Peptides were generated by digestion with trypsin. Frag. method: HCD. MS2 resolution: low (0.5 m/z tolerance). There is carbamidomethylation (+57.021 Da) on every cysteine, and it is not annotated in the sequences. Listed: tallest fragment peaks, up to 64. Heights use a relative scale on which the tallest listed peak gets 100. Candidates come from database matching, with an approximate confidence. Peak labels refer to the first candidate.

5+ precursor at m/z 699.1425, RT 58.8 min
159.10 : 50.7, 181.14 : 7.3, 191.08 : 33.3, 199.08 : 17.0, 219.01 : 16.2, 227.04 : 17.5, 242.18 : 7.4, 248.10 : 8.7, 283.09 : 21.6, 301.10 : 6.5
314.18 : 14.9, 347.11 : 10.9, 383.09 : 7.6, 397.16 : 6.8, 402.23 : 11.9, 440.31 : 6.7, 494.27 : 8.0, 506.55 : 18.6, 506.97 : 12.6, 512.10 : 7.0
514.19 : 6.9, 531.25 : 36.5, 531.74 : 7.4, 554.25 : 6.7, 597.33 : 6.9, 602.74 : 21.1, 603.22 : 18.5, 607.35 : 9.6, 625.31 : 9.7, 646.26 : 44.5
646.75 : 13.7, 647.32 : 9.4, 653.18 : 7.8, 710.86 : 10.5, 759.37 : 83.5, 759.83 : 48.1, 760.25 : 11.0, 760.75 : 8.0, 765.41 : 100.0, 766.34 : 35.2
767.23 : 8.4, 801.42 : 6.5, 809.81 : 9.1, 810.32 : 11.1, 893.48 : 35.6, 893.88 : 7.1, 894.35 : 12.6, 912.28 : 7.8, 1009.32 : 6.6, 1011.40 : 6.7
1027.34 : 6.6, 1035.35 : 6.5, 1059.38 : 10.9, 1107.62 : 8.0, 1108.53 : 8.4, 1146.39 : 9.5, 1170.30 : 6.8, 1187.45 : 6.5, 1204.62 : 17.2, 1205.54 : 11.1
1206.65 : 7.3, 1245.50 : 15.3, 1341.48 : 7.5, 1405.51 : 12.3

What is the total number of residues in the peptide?
A total of 31 residues.

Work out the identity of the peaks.
y5: 531.25
y7: 765.41
y7²⁺: 383.09
y8: 893.48
y10: 1107.62
y10²⁺: 554.25
y11: 1204.62
y12²⁺: 646.26
y13²⁺: 710.86
y14²⁺: 759.37
y15²⁺: 810.32
b2: 219.01
b3: 347.11
b4: 494.27
b10: 1146.39
b11: 1245.50
b12: 1405.51
y5-NH3: 514.19
y16-H2O²⁺: 893.88
b18-H2O²⁺: 1027.34
a2: 191.08
y11²⁺ or y16³⁺: 602.74
immonium W: 159.10
y7 isotope: 766.34
y11 isotope: 1205.54

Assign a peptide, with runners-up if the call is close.
  AFQFVETHGEVCPANWTPESPTIKPHPTASR	0.99

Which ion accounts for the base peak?
m/z 765.41 represents y7, namely the last 7 residues (PHPTASR), charge 1+.